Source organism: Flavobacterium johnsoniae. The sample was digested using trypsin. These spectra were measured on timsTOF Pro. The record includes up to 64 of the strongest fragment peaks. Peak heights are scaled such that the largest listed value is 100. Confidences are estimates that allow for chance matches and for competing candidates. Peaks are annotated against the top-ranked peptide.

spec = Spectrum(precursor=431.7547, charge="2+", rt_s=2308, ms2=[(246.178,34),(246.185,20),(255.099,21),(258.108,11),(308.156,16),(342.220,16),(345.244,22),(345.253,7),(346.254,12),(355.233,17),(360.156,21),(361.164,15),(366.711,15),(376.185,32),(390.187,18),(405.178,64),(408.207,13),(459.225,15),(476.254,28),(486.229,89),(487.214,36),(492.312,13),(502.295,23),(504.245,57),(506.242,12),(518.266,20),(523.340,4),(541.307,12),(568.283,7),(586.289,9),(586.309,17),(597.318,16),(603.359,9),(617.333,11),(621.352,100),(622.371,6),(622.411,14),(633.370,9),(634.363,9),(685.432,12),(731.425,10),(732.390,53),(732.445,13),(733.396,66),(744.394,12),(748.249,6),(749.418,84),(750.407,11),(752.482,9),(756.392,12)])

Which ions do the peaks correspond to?
  246.178 y2
  345.253 y3
  492.312 y4
  621.352 y5
  749.418 y6
  518.266 b4
  617.333 b5
  603.359 y5-H2O
  732.390 y6-NH3
  376.185 internal-EFV
  405.178 internal-QEF
  504.245 internal-QEFV

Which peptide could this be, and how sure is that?
LQEFVVK - 0.99

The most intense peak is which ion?
The ion y5 gives the peak at m/z 621.352; it corresponds to the last 5 residues (EFVVK), charge 1+.